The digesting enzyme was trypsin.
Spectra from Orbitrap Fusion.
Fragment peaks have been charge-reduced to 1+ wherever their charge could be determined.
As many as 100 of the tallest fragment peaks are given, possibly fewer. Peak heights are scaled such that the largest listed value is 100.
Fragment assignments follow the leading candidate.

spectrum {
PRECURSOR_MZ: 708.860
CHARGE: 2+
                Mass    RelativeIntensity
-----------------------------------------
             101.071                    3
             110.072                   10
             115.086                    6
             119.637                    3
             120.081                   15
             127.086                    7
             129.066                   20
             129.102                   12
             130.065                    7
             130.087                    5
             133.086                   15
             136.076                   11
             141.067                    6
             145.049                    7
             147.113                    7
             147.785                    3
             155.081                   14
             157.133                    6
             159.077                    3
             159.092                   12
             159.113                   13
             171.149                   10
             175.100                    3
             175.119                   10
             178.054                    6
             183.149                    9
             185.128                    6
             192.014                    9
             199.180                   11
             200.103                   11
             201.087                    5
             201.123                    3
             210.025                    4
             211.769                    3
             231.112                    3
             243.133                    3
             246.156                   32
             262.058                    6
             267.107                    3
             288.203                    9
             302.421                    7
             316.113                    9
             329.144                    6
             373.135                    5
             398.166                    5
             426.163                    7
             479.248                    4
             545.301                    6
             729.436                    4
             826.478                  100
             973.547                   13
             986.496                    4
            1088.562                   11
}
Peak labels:
m/z 826.478: y8
m/z 246.156: y2
m/z 129.066: b2
m/z 120.081: imm(F)
m/z 973.547: y9
m/z 200.103: b3
m/z 175.119: y1
m/z 316.113: internal-AED
m/z 426.163: b5-H2O
m/z 157.133: internal-AL-CO
m/z 185.128: internal-AL
m/z 545.301: y5
m/z 329.144: b4
m/z 201.087: internal-AE
m/z 373.135: internal-GAED
m/z 101.071: a2
Peptide matches: {"AGAEDFPALLADAR": 0.99}
Elemental formula: C62H97N17O21
Matched intensity: 50%
Backbone bonds with an ion: 8 of 13
Neutral mass: 1415.705 Da
Order not fixed by the main ion series: A1-G2, P7-L9, L10-D12